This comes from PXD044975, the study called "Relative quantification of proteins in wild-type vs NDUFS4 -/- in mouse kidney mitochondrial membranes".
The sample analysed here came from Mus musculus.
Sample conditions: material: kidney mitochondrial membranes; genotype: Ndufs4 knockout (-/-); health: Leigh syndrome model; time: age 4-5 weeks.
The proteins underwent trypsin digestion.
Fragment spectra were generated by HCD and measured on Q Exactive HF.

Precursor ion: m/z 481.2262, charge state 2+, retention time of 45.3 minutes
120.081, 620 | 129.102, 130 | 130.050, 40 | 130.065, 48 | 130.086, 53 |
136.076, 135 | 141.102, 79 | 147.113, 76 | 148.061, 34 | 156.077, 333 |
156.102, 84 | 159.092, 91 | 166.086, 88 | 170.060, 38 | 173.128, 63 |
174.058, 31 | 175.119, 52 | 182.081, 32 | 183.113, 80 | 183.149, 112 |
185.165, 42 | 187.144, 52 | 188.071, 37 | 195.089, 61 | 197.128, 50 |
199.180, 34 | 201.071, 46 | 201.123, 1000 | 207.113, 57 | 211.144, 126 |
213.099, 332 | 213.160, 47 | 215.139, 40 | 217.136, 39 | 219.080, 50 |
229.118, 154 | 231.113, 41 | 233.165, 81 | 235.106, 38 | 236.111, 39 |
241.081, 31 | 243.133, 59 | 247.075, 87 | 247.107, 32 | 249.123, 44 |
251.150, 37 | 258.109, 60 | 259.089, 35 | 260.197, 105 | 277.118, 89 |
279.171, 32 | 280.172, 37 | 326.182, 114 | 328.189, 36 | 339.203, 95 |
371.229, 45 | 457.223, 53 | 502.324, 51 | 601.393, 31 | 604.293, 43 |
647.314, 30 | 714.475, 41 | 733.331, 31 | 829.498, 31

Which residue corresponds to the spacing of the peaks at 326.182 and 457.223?
With a residue mass of 131.040, methionine (M) matches the gap of 131.041.

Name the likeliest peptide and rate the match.
DIEFMIGH
Certainty: very high

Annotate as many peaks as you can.
120.081 imm(F) | 156.077 y1 | 195.089 y2-H2O | 201.123 a2 | 213.099 y2 | 215.139 internal IE-CO | 229.118 b2 | 243.133 internal IE | 249.123 internal EF-CO | 277.118 internal EF | 326.182 y3 | 457.223 y4 | 604.293 y5 | 733.331 y6

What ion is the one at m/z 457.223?
The peak at m/z 457.223 comes from y4, that is, the last 4 residues (MIGH), charge 1+.

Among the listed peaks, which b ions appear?
b2.

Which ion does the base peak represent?
The ion a2 gives the peak at m/z 201.123; it corresponds to the first 2 residues (DI), charge 1+, minus CO.

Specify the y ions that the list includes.
y1, y2, y3, y4, y5 and y6.